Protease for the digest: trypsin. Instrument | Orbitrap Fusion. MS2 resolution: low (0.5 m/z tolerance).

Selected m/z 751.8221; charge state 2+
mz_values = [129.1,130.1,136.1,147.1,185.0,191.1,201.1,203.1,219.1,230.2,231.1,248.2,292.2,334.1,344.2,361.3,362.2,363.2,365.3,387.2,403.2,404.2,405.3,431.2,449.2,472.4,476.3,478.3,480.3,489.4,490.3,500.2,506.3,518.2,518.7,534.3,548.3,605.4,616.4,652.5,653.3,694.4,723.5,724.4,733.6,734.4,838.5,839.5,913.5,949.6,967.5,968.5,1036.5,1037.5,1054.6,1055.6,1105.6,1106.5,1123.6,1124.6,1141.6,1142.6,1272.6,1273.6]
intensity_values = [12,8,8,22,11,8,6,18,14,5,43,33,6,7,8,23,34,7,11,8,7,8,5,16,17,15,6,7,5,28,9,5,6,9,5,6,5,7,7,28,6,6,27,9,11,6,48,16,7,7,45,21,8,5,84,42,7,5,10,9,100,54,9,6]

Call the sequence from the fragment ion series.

The precursor sits at m/z 751.8221 with charge 2+, so the neutral mass is 1501.630 Da.

Start at 19.018 (water plus a proton) and follow the y series from the C-terminus:
y1 147.1: +128.1 = K/Q
y2 248.2: +101.1 = T
y3 361.3: +113.1 = L/I
y4 489.4: +128.1 = K/Q
y5 652.5: +163.1 = Y
y6 723.5: +71.0 = A
y7 838.5: +115.0 = D
y8 967.5: +129.0 = E
y9 1054.6: +87.1 = S
y10 1141.6: +87.0 = S
y11 1272.6: +131.0 = M
The last y ion falls 230.0 short of MH+, which corresponds to a mass that would fit D + D, or E + T, or M + V

Start at 1.007 (a proton) and follow the b series from the N-terminus:
b2 231.1: +230.1 = a mass that would fit D + D, or E + T, or M + V
b3 362.2: +131.1 = M
b4 449.2: +87.0 = S

Putting the steps together: [gap 230.1]MSSEDAY(K/Q)LT(K/Q). This is not a full sequence. L is written for L/I.

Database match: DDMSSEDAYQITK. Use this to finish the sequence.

Gap 230.1 -> DD (230.054)
Whole peptide: calculated 1501.624 Da, measured 1501.630.

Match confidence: confident
Identified fragments:
- y1, 147.1
- y2, 248.2
- y3, 361.3
- y4, 489.4
- y5, 652.5
- y6, 723.5
- y7, 838.5
- y8, 967.5
- y9, 1054.6
- y10, 1141.6
- y11, 1272.6
- y12++, 694.4
- b2, 231.1
- b3, 362.2
- b4, 449.2
- y1-H2O, 129.1
- y2-H2O, 230.2
- y4-NH3, 472.4
- y8-H2O, 949.6
- y9-H2O, 1036.5
- y10-H2O, 1123.6
- b3-H2O, 344.2
- b4-H2O, 431.2
- b5-H2O, 518.2
- a2, 203.1
- a3, 334.1
- Imm-Y, 136.1
- b3 isotope, 363.2
- y4 isotope, 490.3
- y5 isotope, 653.3
- y6 isotope, 724.4
- y7 isotope, 839.5
- y8 isotope, 968.5
- y9 isotope, 1055.6
- y10 isotope, 1142.6
- y11 isotope, 1273.6